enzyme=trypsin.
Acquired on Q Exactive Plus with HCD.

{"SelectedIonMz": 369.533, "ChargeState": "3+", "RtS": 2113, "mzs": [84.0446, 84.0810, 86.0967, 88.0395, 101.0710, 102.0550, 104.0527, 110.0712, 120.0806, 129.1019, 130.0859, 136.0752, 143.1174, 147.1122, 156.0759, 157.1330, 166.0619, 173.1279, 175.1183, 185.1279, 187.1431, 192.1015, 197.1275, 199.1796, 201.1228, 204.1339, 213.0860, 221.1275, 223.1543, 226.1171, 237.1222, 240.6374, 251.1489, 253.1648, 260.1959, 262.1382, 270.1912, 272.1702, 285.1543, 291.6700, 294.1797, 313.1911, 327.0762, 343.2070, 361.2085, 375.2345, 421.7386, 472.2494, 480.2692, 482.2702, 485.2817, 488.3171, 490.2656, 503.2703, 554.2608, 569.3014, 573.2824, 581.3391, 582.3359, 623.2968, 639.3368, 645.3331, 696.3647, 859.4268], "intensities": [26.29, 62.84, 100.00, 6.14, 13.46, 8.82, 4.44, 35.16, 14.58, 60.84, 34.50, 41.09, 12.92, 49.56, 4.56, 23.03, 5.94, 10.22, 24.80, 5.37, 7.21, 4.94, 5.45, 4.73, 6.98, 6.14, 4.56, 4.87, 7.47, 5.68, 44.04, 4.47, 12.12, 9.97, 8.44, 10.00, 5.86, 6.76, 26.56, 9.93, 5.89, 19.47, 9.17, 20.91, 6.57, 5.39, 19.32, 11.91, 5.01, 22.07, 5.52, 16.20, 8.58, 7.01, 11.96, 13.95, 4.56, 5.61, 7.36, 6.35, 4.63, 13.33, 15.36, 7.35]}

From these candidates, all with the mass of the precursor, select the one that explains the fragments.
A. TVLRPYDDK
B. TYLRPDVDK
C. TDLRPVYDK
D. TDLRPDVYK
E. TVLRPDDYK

Chosen: B (TYLRPDVDK). A count of matched b and y ions gives 4 for A, 6 for B, 3 for C, 2 for D and 3 for E.

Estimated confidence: 99%
Peak identities: imm. K-17 (84.0810) | imm. L/I (86.0967) | imm. D (88.0395) | y1-18 (129.1019) | y1-17 (130.0859) | imm. Y (136.0752) | y1 (147.1122) | a2 (237.1222) | y2 (262.1382) | y3 (361.2085) | y7^2 (421.7386) | LRPD internal (482.2702) | y8^2 (503.2703) | y5 (573.2824)